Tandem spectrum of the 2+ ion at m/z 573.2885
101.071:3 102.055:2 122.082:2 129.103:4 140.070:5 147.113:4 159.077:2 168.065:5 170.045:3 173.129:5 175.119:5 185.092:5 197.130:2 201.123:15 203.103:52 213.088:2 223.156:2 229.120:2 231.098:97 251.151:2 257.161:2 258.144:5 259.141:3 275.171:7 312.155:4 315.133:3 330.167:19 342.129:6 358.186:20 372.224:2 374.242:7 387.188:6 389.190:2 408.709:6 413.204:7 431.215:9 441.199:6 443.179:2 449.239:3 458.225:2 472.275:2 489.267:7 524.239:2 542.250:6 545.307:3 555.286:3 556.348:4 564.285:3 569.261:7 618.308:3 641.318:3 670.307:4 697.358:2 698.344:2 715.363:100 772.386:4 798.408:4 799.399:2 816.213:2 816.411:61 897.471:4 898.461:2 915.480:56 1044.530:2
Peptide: TEVTPEDVQK
Conf.: near certain
Modified residues: none; Theoretical neutral mass: 1144.5612 Da; Precursor error: +1.1 ppm; Explained intensity: 86%; Measured neutral mass: 1144.562 Da; Order taken from the database: none
Peak annotations: immonium Q at 101.07, immonium E at 102.06, y1-H2O at 129.10, y1 at 147.11, int VT-CO at 173.13, int VT at 201.12, a2 at 203.10, b2-H2O at 213.09, int EV at 229.12, b2 at 231.10, y2-H2O at 257.16, y2-NH3 at 258.14, y2 at 275.17, b3-H2O at 312.16, b3 at 330.17, int PED at 342.13, y6++ at 358.19, y3 at 374.24, y7++ at 408.71, b4-H2O at 413.20, b4 at 431.22, int PEDV at 441.20, int TPED at 443.18, y8-H2O++ at 449.24, y4 at 489.27, prec-H2O++ at 564.29, int PEDVQ at 569.26, y5 at 618.31, y6-H2O at 697.36, y6 at 715.36, y7-H2O at 798.41, y7 at 816.41, y8-H2O at 897.47, y8-NH3 at 898.46, y8 at 915.48, y9 at 1044.53

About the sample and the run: Experimental condition: organism: Desulfofundulus kuznetsovii; strain: TPOSR; material: cells; genotype: wild type; treatment: electron donor: butanol; dose: 5 mM; medium: sulfate basal medium with cobalt and vitamin B12; time: mid-exponential phase; setting: 55 °C. The protein sample was treated with trypsin for digestion. Recorded with HCD fragmentation (instrument: Orbitrap Exploris 480).